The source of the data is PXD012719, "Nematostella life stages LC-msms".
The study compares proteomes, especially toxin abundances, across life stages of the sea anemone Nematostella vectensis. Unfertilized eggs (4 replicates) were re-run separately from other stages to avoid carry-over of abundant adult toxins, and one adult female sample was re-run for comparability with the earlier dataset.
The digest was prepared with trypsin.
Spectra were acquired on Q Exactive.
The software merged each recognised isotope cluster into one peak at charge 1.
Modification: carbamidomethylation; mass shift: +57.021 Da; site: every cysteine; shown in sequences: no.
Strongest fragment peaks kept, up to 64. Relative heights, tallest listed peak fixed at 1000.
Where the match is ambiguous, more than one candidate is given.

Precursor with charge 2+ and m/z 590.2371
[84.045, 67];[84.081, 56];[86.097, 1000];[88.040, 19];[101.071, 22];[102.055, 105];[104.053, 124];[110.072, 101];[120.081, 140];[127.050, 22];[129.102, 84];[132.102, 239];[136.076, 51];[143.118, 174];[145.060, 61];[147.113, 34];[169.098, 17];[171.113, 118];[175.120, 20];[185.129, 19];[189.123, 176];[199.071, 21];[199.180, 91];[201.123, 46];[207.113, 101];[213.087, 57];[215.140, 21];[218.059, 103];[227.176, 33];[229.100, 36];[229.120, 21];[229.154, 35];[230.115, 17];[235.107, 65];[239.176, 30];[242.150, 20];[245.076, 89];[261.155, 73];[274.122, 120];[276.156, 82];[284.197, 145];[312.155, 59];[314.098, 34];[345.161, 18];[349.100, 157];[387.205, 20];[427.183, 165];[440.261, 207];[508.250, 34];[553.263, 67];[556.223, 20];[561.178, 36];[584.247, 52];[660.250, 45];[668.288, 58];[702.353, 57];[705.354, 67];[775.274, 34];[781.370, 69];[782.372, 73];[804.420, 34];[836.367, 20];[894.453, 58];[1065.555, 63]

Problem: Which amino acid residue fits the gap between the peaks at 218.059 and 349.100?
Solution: The separation is 131.041, consistent with methionine (M) at residue mass 131.040.

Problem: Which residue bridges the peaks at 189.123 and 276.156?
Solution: gap=87.033; residue=serine (S); residue mass=87.032

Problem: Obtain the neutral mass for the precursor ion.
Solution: 1178.460 Da, from (m/z − 1.00728) × 2.

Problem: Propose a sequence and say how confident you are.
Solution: CGMPDVDESGL, 99%

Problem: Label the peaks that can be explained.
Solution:
132.102 → y(1)
189.123 → y(2)
276.156 → y(3)
218.059 → b(2)
349.100 → b(3)
561.178 → b(5)
660.250 → b(6)
775.274 → b(7)
171.113 → y(2)-H2O
312.155 → int(PDV)
427.183 → int(PDVD)
556.223 → int(PDVDE)
84.045 → E-H2O immonium
86.097 → L/I immonium
88.040 → D immonium
102.055 → E immonium
104.053 → M immonium

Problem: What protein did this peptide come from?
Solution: Peptidase metallopeptidase domain-containing protein (NEMVEDRAFT_v1g82725, A7RIQ1), residues 49 to 59.